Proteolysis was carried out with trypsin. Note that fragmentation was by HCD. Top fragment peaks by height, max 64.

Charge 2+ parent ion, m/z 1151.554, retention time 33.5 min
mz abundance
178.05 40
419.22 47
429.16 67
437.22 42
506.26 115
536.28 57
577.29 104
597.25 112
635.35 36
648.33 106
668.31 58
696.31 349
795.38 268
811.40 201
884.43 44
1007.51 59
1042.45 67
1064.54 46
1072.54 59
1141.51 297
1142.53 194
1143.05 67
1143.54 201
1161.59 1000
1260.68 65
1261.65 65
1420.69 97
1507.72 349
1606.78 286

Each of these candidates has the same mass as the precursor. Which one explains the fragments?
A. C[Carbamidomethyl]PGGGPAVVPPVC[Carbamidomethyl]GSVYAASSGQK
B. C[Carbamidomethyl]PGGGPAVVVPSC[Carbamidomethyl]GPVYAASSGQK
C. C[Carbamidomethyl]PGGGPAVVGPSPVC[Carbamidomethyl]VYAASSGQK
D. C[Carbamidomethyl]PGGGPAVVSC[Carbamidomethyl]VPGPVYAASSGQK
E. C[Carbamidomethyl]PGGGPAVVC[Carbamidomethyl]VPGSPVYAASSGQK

Selected: D, C[Carbamidomethyl]PGGGPAVVSC[Carbamidomethyl]VPGPVYAASSGQK. How many b and y ions does each candidate match? 11 for A, 13 for B, 11 for C, 17 for D and 12 for E.

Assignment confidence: confident, 99%
Peak identities:
419.22	y4
506.26	y5 +S
577.29	y6 +A
648.33	y7 +A
811.40	y8 +Y
1007.51	y10 +PV
1064.54	y11 +G
1161.59	y12 +P
1420.69	y14 +C[Carbamidomethyl]V
1507.72	y15 +S
1606.78	y16 +V
429.16	b5
597.25	b7 +PA
696.31	b8 +V
795.38	b9 +V
1042.45	b11 +SC[Carbamidomethyl]
1141.51	b12 +V
1142.53	parent-H2O++
1143.05	parent-NH3++
437.22	internal PGGGPA